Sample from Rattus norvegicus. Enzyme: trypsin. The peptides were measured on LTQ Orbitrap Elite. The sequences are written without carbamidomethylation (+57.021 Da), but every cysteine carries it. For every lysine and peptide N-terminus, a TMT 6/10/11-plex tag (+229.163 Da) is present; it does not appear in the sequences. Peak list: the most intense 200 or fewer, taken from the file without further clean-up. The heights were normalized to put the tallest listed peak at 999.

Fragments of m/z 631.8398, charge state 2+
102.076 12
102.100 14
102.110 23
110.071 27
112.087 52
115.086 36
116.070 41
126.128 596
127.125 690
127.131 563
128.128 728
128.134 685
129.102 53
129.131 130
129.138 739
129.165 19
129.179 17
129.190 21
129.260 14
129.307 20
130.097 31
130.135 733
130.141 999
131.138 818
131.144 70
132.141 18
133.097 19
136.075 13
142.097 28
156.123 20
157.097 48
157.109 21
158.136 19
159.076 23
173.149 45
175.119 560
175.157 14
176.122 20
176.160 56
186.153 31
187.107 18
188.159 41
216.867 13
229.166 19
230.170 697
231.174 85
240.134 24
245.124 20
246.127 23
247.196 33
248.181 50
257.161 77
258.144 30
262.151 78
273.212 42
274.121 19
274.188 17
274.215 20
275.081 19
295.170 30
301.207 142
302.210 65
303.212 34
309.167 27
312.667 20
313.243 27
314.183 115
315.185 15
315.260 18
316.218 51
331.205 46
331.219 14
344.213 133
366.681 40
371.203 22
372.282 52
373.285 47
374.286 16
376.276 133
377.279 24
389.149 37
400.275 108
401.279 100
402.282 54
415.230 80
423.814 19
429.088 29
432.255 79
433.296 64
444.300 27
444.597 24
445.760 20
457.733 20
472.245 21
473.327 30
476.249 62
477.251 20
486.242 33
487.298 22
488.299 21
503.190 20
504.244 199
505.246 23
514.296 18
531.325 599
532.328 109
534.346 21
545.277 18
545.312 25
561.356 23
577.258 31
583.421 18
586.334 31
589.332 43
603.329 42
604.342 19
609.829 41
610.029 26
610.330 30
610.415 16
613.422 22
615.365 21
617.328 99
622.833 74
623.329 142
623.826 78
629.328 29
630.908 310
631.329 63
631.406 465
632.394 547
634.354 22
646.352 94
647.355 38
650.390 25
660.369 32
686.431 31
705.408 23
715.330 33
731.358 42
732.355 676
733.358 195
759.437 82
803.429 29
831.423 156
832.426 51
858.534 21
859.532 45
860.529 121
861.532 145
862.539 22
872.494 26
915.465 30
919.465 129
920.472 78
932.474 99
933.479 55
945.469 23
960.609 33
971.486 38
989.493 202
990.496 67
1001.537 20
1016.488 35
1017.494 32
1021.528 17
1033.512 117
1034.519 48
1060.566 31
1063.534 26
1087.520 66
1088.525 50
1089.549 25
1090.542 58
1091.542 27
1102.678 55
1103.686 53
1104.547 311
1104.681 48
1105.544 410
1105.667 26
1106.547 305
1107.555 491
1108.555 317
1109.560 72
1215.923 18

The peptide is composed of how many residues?
9 residues in total.

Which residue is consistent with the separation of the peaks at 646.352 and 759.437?
The peaks are 113.085 apart, matching leucine or isoleucine (L/I) with residue mass 113.084.

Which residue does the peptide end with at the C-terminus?
The residue is arginine (R).

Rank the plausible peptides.
NCIDVTGVR, probability 99%

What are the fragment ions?
- 112.09: imm R-NH3
- 126.13: reporter
- 127.13: reporter
- 127.13: reporter
- 128.13: reporter
- 128.13: reporter
- 129.10: GV-CO internal
- 129.13: reporter
- 129.14: reporter
- 130.14: reporter
- 130.14: reporter
- 131.14: reporter
- 131.14: reporter
- 132.14: reporter isotope
- 157.10: GV internal
- 157.11: y1-H2O
- 159.08: TG internal
- 175.12: y1
- 176.12: y1 isotope
- 230.17: whole tag
- 231.17: whole tag isotope
- 240.13: VTG-H2O internal
- 246.13: CI-CO internal
- 257.16: y2-NH3
- 258.14: VTG internal
- 274.12: CI internal
- 274.19: y2
- 314.18: y3-NH3
- 315.19: y3-NH3 isotope
- 316.22: a1
- 331.21: y3
- 344.21: b1
- 389.15: CID internal
- 415.23: y4-NH3
- 432.26: y4
- 476.25: a2
- 477.25: a2 isotope
- 504.24: b2
- 505.25: b2 isotope
- 514.30: y5-NH3
- 531.33: y5
- 532.33: y5 isotope
- 589.33: a3
- 617.33: b3
- 622.83: p-H2O(2+)
- 623.33: p-NH3(2+)
- 623.83: p-NH3(2+) isotope
- 629.33: y6-NH3
- 646.35: y6
- 647.36: y6 isotope
- 715.33: b4-NH3
- 732.36: b4
- 733.36: b4 isotope
- 759.44: y7
- 803.43: a5
- 831.42: b5
- 832.43: b5 isotope
- 919.47: y8
- 920.47: y8 isotope
- 932.47: b6
- 933.48: b6 isotope
- 971.49: b7-H2O
- 989.49: b7
- 990.50: b7 isotope

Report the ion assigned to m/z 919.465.
Identity of m/z 919.465: y8 - the last 8 residues (CIDVTGVR), charge 1+.

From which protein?
Lman2 protein (Lman2, B0BNG3), residues 240 to 248.

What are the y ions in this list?
y1, y2, y3, y4, y5, y6, y7 and y8.

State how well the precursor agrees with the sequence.
The calculated m/z comes out at 631.8399, for an error of -0.1 ppm.